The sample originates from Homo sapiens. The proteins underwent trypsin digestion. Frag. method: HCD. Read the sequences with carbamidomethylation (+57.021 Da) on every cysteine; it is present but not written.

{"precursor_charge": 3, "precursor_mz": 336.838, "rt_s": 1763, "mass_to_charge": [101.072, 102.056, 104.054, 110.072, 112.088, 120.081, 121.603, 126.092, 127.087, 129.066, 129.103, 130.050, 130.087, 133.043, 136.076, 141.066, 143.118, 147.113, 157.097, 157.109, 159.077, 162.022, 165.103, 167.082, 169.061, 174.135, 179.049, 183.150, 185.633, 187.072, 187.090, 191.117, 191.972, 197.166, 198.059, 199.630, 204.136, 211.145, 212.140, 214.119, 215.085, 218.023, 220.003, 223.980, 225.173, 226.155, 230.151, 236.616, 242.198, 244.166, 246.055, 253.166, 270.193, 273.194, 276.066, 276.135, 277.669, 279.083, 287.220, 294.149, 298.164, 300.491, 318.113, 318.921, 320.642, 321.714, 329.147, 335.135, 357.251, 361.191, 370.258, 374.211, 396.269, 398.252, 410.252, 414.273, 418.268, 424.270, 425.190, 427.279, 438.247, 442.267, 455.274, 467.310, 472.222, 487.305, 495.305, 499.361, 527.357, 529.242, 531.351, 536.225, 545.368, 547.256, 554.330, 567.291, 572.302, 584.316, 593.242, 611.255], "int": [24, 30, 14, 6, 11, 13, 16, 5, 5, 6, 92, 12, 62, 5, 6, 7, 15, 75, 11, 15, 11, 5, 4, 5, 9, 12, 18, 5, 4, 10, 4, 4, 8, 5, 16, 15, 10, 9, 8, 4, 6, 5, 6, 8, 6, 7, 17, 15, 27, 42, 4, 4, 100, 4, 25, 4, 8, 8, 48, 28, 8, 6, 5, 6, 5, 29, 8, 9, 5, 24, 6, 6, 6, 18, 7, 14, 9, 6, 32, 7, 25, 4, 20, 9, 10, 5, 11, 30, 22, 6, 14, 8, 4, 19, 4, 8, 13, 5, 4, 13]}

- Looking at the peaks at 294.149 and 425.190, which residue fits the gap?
  With a residue mass of 131.040, methionine (M) matches the gap of 131.041.

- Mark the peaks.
  147.113 y1, 294.149 y2, 425.190 y3, 611.255 y5, 270.193 b2, 398.252 b3, 199.630 b3^2, 455.274 b4, 584.316 b5, 129.103 y1-18, 130.087 y1-17, 230.151 y2-64, 361.191 y3-64, 536.225 y4-18, 547.256 y5-64, 593.242 y5-18, 253.166 b2-17, 127.087 b2-17^2, 191.117 b3-17^2, 438.247 b4-17, 567.291 b5-17, 242.198 a2, 370.258 a3, 427.279 a4, 318.113 int. GEM, 101.072 immonium Q, 102.056 immonium E, 104.054 immonium M, 112.088 immonium R-17

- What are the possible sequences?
  - RLQGEMM(ox)K | secure, 98%

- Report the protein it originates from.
  Vesicle-associated membrane protein-associated protein A (VAPA, Q9P0L0), residues 181 to 188.

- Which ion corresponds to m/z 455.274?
  m/z 455.274, ion b4, the first 4 residues (RLQG), charge 1+.

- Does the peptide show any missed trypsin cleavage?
  1, after R1.

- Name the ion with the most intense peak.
  That's b2 at m/z 270.193, in other words the first 2 residues (RL), charge 1+.